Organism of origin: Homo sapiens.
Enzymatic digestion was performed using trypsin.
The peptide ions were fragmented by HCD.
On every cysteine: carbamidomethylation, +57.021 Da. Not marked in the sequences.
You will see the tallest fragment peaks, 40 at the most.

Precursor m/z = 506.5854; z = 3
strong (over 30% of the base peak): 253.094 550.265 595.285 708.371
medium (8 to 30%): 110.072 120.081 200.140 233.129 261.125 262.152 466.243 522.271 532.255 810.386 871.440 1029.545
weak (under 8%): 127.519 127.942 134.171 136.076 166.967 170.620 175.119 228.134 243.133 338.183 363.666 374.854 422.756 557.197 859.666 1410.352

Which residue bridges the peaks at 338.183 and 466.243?
The spacing of 128.060 matches glutamine (Q), whose residue mass is 128.059.

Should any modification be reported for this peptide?
Nope.

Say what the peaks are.
mz,ion
175.119,y1
338.183,y2
466.243,y3
595.285,y4
708.371,y5
871.440,y6
253.094,b2
550.265,b5
810.386,b7
532.255,b5-H2O
522.271,a5
233.129,int. PY-CO
243.133,int. LE
261.125,int. PY
110.072,H immonium
136.076,Y immonium

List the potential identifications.
HDPSLPYLEQYR (99%)

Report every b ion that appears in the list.
b2, b5 and b7.

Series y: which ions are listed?
y1, y2, y3, y4, y5 and y6.

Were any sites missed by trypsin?
None were missed.

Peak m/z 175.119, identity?
m/z 175.119 is due to y1, that is, the last residue (R), charge 1+.